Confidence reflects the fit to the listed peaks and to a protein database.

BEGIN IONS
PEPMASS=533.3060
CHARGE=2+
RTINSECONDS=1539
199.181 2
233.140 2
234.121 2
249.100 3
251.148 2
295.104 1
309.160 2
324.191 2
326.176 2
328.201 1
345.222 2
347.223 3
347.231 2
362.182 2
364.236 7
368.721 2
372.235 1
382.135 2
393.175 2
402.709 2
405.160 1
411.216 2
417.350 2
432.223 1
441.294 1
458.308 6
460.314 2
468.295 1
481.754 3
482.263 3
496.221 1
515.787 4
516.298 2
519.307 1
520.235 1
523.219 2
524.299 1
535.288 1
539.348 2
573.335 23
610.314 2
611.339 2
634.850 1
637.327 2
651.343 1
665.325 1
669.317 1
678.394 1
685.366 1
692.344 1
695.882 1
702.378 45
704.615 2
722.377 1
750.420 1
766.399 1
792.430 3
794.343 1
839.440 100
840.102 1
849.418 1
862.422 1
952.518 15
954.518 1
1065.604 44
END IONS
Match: LLHQ(+0.98)DLAVR 99%
PTMs: deamidation on Q4
Theoretical neutral mass: 1064.5978 Da
Share of listed intensity explained: 76%
Bonds covered: 7 of 8
Order not shown by the fragments: V8-R9
Ion assignments:
| m/z | ion |
|---|---|
| 199.181 | a2 |
| 251.148 | int LH |
| 328.201 | y3-17 |
| 345.222 | y3 |
| 364.236 | b3 |
| 382.135 | int HQ(+0.98)D |
| 411.216 | y7-18^2 |
| 458.308 | y4 |
| 524.299 | prec-18^2 |
| 573.335 | y5 |
| 702.378 | y6 |
| 792.430 | b7 |
| 839.440 | y7 |
| 952.518 | y8 |
| 1065.604 | prec |

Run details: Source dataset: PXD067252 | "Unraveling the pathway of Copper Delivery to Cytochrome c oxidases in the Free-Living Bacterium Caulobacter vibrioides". Sample source (organism): Caulobacter vibrioides NA1000. Sample conditions: strain: NA1000; material: whole cells. Proteolysis: trypsin. Instrument used: timsTOF Pro.